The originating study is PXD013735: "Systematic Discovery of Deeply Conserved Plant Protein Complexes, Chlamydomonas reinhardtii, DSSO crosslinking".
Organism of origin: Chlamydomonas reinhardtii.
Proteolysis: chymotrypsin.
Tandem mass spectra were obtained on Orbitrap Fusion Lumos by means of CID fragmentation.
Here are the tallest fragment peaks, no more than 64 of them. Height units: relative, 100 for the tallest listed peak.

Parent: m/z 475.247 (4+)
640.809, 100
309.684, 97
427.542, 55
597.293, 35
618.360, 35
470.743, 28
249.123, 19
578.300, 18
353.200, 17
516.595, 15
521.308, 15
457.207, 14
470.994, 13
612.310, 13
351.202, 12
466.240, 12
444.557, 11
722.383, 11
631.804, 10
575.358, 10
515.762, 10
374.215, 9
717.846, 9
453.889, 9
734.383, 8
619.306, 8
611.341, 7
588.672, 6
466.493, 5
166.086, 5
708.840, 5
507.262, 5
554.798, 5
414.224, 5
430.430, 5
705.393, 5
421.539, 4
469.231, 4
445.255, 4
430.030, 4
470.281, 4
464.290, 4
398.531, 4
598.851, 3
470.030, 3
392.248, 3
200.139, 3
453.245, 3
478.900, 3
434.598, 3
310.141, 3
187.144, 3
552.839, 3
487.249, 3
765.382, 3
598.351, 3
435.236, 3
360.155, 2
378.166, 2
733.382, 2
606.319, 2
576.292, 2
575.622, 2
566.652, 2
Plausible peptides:
- YRRNGTGPAGYSPGIGKF, probability 0.90
Explained intensity: 68%
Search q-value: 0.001
Organism: Chlamydomonas reinhardtii
Observed mass: 1896.959 Da
Residues the ladder does not order: Y1-A9, G16-K17
Ion assignments: {"166.086": "y1+", "309.684": "y6++", "351.202": "y3+", "353.200": "y7++", "398.531": "b11+++", "427.542": "b12+++", "464.290": "y4+", "470.743": "parent-H2O++++", "470.994": "parent-NH3++++", "478.900": "b14+++", "487.249": "b9++", "515.762": "b10++", "516.595": "b15+++", "521.308": "y5+", "578.300": "b17+++", "597.293": "b11++", "618.360": "y6+", "631.804": "b12-H2O++", "640.809": "b12++", "705.393": "y7+", "708.840": "b14-H2O++", "717.846": "b14++", "765.382": "b15-H2O++"}